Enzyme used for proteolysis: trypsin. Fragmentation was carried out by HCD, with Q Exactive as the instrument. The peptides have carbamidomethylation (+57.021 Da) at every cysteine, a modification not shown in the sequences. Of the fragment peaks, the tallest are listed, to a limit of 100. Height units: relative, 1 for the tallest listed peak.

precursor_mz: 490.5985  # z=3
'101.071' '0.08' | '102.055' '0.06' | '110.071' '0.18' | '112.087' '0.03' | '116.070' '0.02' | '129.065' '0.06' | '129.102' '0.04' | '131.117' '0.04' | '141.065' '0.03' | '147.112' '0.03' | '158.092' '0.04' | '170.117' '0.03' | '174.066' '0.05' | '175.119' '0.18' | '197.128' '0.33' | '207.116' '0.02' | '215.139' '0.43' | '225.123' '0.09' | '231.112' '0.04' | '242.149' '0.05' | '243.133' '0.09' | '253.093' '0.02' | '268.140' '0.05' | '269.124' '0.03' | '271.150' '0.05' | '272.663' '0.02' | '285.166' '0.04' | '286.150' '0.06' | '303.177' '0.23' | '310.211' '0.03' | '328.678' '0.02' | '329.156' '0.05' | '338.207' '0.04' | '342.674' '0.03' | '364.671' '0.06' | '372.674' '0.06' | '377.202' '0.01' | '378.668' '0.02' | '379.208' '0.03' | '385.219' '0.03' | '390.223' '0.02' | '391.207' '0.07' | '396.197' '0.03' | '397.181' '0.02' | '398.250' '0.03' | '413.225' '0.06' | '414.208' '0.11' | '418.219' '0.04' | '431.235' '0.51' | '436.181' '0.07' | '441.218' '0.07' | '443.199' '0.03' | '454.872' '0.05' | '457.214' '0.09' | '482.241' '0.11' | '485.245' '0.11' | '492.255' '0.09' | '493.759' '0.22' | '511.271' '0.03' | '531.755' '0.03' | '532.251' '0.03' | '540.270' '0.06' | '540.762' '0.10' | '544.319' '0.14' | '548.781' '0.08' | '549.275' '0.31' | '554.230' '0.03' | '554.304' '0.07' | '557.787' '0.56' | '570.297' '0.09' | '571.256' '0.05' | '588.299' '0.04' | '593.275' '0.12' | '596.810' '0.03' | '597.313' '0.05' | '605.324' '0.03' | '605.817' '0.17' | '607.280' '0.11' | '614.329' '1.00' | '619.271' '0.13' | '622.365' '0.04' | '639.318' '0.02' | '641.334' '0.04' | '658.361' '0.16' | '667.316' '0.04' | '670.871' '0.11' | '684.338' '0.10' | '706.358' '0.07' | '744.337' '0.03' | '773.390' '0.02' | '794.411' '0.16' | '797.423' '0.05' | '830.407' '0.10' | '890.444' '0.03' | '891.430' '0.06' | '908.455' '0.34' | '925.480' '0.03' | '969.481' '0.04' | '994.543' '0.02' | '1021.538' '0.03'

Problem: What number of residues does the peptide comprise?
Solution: Residue count: 12.

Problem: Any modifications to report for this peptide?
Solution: Modifications to report: none.

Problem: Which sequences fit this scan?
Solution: ELLQRGDNLQQR (confident)

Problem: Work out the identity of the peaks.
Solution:
101.071,imm. Q
102.055,a1
112.087,imm. R-NH3
158.092,y1-NH3
175.119,y1
215.139,a2
225.123,b2-H2O
242.149,internal LQ
243.133,b2
272.663,y4²⁺
285.166,y2-H2O
286.150,y2-NH3
303.177,y2
329.156,internal RGD
338.207,b3-H2O
398.250,internal LQR
413.225,y3-H2O
414.208,y3-NH3
431.235,y3
443.199,internal RGDN
457.214,internal QRGD
485.245,y8-NH3²⁺
493.759,y8²⁺
511.271,b9-H2O²⁺
544.319,y4
548.781,y9-H2O²⁺
549.275,y9-NH3²⁺
557.787,y9²⁺
605.324,y10-H2O²⁺
605.817,y10-NH3²⁺
614.329,y10²⁺
622.365,b5-H2O
641.334,y5-NH3
658.361,y5
670.871,y11²⁺
773.390,y6
794.411,b7-H2O
830.407,y7
908.455,b8-H2O
969.481,y8-NH3
1021.538,b9-H2O

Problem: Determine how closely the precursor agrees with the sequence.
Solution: The m/z calculates to 490.5988, so the error is -0.7 ppm.

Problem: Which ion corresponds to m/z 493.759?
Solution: m/z 493.759 = y8²⁺; the last 8 residues (RGDNLQQR), charge 2+.

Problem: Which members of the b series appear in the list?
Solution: b2.